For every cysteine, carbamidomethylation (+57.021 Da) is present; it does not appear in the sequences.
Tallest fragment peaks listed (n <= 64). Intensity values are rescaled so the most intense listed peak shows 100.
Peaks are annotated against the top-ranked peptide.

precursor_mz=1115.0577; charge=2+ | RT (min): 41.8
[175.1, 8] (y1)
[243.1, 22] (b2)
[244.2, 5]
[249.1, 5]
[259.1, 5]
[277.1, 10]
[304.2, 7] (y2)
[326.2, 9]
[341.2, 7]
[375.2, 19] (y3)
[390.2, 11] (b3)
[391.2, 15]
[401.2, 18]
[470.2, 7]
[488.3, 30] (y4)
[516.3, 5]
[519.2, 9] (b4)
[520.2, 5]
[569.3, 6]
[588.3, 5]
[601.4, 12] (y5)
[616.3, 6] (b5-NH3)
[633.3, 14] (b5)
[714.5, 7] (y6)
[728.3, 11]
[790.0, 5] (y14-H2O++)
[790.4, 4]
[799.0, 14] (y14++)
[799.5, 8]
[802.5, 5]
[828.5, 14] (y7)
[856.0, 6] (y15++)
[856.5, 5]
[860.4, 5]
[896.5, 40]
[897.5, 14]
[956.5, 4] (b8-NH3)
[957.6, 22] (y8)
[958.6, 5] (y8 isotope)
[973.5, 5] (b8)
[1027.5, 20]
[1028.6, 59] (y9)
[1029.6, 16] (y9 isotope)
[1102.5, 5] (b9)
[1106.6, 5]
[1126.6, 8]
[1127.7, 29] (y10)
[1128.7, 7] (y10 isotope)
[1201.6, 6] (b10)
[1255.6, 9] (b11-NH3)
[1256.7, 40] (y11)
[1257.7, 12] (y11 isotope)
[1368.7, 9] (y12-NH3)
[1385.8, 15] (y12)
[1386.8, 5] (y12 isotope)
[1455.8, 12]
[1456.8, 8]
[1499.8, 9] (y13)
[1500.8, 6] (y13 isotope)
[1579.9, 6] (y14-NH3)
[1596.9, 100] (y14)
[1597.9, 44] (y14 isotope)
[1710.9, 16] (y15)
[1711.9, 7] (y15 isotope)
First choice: IEFENPNEEVAENLILAER
Est. probability: 99%
Not ruled out: none in contention
Formula: C97H153N25O35 | Calculated mass: 2228.0961 Da | Error: +2.1 ppm | Share of listed intensity explained: 72% | Cleavages seen: 17 of 18 | Source protein: Zinc-ribbon domain-containing protein (Nmar_0209, A9A2X7) | Residues: 67-85 | Measured neutral mass: 2228.101 Da | Stretches of unproven order: I1-E2

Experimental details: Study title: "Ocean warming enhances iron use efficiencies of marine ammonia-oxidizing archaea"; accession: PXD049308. This one is from Nitrosopumilus maritimus SCM1. The sample: strain: SCM1; material: whole cells; medium: trace metal clean medium with 1 mM ammonia. Proteins were subjected to digestion with trypsin. Data acquired on Orbitrap Fusion. The fragment scans are low resolution (about ±0.5 m/z).